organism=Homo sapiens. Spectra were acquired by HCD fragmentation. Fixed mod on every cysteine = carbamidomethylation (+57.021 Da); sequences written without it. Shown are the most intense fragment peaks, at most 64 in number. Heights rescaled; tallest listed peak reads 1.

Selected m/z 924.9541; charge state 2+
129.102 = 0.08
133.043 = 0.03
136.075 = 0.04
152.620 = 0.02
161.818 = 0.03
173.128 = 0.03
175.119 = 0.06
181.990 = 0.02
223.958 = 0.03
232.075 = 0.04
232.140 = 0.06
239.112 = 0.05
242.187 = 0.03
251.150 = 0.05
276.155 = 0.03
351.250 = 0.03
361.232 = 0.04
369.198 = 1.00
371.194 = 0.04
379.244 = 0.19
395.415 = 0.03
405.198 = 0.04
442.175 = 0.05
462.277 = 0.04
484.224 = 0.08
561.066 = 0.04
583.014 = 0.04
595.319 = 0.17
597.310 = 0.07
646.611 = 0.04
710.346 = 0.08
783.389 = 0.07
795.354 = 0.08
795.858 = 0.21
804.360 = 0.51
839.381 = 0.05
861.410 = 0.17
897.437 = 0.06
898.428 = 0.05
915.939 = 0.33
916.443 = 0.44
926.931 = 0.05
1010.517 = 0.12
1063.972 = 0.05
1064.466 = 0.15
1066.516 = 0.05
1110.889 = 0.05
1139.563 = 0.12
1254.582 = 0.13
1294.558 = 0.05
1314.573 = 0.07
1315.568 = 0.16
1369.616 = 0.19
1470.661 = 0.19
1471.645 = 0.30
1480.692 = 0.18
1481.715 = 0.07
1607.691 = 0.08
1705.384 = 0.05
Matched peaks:
175.119: y1 +R
232.140: y2 +G
369.198: y3 +H
484.224: y4 +D
597.310: y5 +L
783.389: y6 +W
897.437: y7 +N
1010.517: y8 +L
1139.563: y9 +E
1254.582: y10 +D
1369.616: y11 +D
1470.661: y12 +T
804.360: y13^2 +H
242.187: b2 +KL
379.244: b3 +H
595.319: b5 +TD
710.346: b6 +D
839.381: b7 +E
1066.516: b9 +LN
1480.692: b12 +WLD
795.354: y13-H2O^2
795.858: y13-NH3^2
361.232: b3-H2O
462.277: b4-H2O
351.250: a3
915.939: precursor-H2O^2
916.443: precursor-NH3^2
239.112: internal-HT
251.150: internal-LH
Hits:
- KLHTDDELNWLDHGR | confident, 99%
Elemental formula: C80H121N25O26 | Precursor error: +1.2 ppm | Matched intensity: 71% | Cleavages seen: 13 of 14 | Source protein: Talin-1 (TLN1, Q9Y490) | Residues: 164-178 | Taxon: Homo sapiens